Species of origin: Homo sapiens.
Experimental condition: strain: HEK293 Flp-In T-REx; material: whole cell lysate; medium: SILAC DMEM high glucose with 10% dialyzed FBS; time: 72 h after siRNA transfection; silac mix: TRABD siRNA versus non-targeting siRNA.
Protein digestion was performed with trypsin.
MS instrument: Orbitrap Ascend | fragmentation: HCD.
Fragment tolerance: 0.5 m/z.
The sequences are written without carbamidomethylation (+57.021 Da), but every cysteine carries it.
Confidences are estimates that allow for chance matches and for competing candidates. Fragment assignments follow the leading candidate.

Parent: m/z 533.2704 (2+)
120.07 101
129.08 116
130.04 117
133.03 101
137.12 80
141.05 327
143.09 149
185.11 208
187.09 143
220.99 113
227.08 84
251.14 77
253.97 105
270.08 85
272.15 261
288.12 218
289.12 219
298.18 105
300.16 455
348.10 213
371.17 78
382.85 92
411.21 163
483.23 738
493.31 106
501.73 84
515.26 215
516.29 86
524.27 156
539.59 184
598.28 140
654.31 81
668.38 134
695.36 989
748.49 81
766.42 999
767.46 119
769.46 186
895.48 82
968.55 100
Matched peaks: 185.11 y1, 272.15 a2, 300.16 b2, 348.10 y6++, 371.17 b3, 483.23 y4, 524.27 precursor-H2O++, 598.28 y5, 695.36 y6, 766.42 y7
ID: LWAPDSPNR(+10)
Probability correct: 0.99
Competing matches: none in contention
Modified residues: a heavy SILAC label on R9
Elemental formula: C41[13C]6H70N10[15N]4O14
Share of listed intensity explained: 52%
Bond coverage: 5 of 8
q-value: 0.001
Protein match: Phospholipase A-2-activating protein (PLAA, Q9Y263)
Precursor neutral mass: 1064.526 Da
Order not shown by the fragments: L1-W2, S6-N8